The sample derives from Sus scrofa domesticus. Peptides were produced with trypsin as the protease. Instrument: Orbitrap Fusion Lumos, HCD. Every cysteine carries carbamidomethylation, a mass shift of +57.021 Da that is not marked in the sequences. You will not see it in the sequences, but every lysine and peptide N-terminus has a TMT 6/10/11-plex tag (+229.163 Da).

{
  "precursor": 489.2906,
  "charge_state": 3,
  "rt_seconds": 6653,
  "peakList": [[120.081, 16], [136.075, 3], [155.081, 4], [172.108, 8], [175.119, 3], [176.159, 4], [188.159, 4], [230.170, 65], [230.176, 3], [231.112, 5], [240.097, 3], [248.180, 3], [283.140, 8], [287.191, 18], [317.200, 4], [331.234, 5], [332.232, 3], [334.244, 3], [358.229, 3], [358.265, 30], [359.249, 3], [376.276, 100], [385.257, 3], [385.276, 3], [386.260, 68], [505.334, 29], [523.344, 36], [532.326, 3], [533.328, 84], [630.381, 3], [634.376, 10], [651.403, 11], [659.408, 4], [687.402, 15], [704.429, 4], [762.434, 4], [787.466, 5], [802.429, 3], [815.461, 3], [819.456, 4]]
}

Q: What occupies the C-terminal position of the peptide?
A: K, that is, lysine.

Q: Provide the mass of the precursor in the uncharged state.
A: 1464.850 Da, which is the difference m/z − 1.00728 multiplied by 3.

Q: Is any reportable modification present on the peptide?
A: No modification to report.

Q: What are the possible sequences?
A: GVFPGQQFK (0.99)

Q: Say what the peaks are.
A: 376.276: y(1); 533.328: b(3); 386.260: b(2); 230.170: tag ion; 523.344: y(2); 358.265: a(2); 505.334: a(3); 287.191: b(1); 120.081: imm. F; 687.402: b(5); 651.403: y(3); 634.376: y(3)-NH3; 283.140: int PGQ; 787.466: a(6); 155.081: int PG; 819.456: y(5)-NH3; 762.434: y(4)-NH3; 659.408: a(5); 815.461: b(6); 359.249: y(1)-NH3; 630.381: b(4)

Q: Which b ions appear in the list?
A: b1, b2, b3, b4, b5 and b6.

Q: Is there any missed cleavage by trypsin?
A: None present.